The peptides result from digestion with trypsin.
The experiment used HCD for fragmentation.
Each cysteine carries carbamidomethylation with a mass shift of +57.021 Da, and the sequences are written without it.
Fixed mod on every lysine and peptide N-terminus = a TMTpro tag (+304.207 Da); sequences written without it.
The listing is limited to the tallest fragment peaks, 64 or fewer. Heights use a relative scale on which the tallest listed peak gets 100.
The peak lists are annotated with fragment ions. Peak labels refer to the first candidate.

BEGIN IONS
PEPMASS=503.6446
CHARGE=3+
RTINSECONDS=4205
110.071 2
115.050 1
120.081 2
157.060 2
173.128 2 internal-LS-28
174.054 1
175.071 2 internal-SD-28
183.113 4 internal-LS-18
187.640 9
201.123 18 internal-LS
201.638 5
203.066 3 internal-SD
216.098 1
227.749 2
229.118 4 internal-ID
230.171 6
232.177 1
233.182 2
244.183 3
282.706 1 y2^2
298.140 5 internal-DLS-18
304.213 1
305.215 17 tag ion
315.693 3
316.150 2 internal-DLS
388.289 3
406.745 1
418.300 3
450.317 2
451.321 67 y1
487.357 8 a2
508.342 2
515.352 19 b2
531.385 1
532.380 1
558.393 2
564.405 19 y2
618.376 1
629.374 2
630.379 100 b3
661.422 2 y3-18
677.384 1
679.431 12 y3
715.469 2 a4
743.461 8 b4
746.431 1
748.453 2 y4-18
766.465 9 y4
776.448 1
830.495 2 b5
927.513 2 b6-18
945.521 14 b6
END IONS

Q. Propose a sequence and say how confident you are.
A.
1) PIDLSDLK (confidence 0.99)

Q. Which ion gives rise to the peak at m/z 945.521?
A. Peak m/z 945.521 -> b6: the first 6 residues (PIDLSD), charge 1+.

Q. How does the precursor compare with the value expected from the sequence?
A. Calculated m/z: 503.6442; error: +0.8 ppm.

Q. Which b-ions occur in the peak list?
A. b2, b3, b4, b5 and b6.